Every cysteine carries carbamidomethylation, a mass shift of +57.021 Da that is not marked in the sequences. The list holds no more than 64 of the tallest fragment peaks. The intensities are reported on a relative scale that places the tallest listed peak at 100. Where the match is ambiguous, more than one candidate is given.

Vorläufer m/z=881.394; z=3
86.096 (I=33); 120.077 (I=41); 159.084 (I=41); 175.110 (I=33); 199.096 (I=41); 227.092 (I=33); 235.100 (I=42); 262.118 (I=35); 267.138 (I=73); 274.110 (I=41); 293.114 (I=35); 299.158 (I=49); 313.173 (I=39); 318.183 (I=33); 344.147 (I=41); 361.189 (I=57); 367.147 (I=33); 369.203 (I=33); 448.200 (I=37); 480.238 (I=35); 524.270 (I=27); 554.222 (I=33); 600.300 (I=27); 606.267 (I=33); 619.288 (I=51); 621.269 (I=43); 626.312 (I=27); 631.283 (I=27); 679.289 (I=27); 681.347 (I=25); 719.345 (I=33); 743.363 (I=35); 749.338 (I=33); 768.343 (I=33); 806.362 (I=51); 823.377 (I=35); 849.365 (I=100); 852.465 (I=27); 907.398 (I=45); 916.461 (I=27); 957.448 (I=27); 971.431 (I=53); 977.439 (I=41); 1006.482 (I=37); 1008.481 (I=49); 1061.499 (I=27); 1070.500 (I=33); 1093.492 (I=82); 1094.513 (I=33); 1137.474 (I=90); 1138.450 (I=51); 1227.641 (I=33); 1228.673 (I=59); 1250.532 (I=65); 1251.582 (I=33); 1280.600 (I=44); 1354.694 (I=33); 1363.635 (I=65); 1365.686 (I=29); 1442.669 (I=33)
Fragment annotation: 86.10 (immonium L/I); 619.29 (y4); 621.27 (b7); 631.28 (b12-H2O 2+); 749.34 (b8); 806.36 (b9); 849.37 (y6); 907.40 (b10); 977.44 (y7); 1093.49 (b11); 1137.47 (y8); 1250.53 (y9); 1363.64 (y10)
Candidate peptides:
- HGSQGPGQGTWWLLCQTEEEWR, probability 99%
Mods: only the fixed ones
Formula: C116H164N34O36S
Calculated mass: 2641.1768 Da
Intensity explained: 30%
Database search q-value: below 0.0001
From protein: Chromatin remodeling regulator CECR2 (CECR2, Q9BXF3)
Protein positions: 233-254
Organism: Homo sapiens

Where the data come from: Taxon: Homo sapiens. Proteome profiling of a human induced pluripotent stem cell line by one-shot nano LC-MS/MS using meter-scale monolithic silica capillary columns. The study assesses the depth and speed of single-run proteome analysis rather than comparing biological conditions. Sample details: strain: 201B7 (induced pluripotent stem cell line); material: cells. The digest was prepared with trypsin. Acquisition was done on TripleTOF 5600.